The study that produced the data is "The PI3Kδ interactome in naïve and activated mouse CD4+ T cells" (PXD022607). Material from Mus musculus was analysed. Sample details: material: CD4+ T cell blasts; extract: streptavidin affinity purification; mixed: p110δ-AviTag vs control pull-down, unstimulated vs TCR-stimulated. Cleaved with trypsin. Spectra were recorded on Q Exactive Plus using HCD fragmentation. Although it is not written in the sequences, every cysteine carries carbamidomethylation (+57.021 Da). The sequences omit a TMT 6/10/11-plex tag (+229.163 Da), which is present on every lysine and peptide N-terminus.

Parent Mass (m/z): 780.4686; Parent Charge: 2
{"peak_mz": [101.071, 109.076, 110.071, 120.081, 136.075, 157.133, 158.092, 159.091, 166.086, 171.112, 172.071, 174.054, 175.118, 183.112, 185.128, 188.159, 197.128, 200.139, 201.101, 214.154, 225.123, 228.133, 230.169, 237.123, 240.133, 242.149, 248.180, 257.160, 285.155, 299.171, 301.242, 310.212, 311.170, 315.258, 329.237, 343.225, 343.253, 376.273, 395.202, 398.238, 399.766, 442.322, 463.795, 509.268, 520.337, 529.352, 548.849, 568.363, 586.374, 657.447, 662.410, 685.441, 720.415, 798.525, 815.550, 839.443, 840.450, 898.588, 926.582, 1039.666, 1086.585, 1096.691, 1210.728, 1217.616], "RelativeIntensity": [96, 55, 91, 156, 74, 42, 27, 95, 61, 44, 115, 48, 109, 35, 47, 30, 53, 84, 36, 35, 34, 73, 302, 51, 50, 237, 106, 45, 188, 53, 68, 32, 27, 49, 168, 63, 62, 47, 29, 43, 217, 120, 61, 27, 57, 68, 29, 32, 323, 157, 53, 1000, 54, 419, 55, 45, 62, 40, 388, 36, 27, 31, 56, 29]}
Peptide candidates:
- VISGVLQLGNIAF, 99%
Modified residues: only the fixed ones
Elemental formula: C70[13C]4H123N16[15N]O19
Calculated monoisotopic mass: 1558.9286 Da
Mass error: -3.8 ppm
Share of listed intensity explained: 70%
Bonds covered: 12 of 12
Source protein: Myosin-9 (Myh9, Q8VDD5)
Protein positions: 342-354
Protein's organism: Mus musculus
Peptide ends: one end was not made by the enzyme
Residues whose order the peaks leave open: none
Explained peaks: 166.086 = y1 +F; 237.123 = y2 +A; 329.237 = b1 +V; 442.322 = b2 +I; 529.352 = b3 +S; 586.374 = b4 +G; 685.441 = b5 +V; 798.525 = b6 +L; 926.582 = b7 +Q; 1039.666 = b8 +L; 1096.691 = b9 +G; 1210.728 = b10 +N; 568.363 = b4-H2O; 301.242 = a1; 657.447 = a5; 898.588 = a7; 157.133 = int IA-CO; 171.112 = int LG; 172.071 = int GN; 185.128 = int IA; 200.139 = int NI-CO; 214.154 = int LQ-CO; 228.133 = int NI; 242.149 = int LQ; 285.155 = int LGN; 299.171 = int QLG; 398.238 = int GVLQ; 101.071 = imm Q; 120.081 = imm F; 230.169 = cleaved tag